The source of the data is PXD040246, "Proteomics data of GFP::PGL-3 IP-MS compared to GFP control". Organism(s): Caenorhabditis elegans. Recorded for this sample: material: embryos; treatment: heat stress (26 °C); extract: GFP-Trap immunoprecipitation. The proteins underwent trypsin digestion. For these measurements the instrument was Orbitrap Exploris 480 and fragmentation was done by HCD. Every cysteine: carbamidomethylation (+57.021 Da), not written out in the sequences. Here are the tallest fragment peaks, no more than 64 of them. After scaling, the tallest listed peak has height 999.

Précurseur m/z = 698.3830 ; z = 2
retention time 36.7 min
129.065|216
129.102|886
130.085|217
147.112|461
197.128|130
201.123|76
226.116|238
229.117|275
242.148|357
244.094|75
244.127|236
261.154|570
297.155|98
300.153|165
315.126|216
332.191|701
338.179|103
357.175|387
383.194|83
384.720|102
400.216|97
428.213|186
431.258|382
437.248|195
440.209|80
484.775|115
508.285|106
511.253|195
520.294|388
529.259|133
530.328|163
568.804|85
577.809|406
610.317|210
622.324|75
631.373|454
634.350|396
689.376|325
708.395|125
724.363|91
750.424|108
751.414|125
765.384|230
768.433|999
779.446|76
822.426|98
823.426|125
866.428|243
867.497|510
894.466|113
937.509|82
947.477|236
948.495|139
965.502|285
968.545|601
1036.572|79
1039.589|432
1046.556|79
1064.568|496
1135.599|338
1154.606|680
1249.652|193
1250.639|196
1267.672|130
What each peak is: y7 = 768.433; y1-H2O = 129.102; y3 = 332.191; y11 = 1154.606; y9 = 968.545; y2 = 261.154; y8 = 867.497; b11 = 1064.568; y1 = 147.112; y6 = 631.373; y10 = 1039.589; y11^2 = 577.809; y12^2 = 634.350; y10^2 = 520.294; b4 = 357.175; y4 = 431.258; b3 = 242.148; b12 = 1135.599; precursor-H2O^2 = 689.376; b10 = 965.502; int LD = 229.117; b9 = 866.428; y2-NH3 = 244.127; b10-H2O = 947.477; b8 = 765.384; y1-NH3 = 130.085; b2 = 129.065; b7-H2O = 610.317; b6-H2O = 511.253; int VHTV = 437.248; b13 = 1249.652; b5 = 428.213; int ALD = 300.153; y5 = 530.328; b6 = 529.259; y7-NH3 = 751.414; y9^2 = 484.775; y7-H2O = 750.424; int TVH = 338.179; y7^2 = 384.720; a5 = 400.216; y11-H2O^2 = 568.804; b8^2 = 383.194; a10 = 937.509; a11 = 1036.572; b11-H2O = 1046.556; int TV = 201.123
Proposed peptides:
1) GALDATVHTVVANK, probability 99%
Formula: C60H102N18O20
Theoretical neutral mass: 1394.7518 Da
Error: -0.2 ppm
Intensity explained: 87%
Bond coverage: 12 of 13
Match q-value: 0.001
Protein match: Protein disulfide-isomerase A6 homolog (pdi-6, Q11067)
Residues: 218-231
Cleavage: one end was not made by the enzyme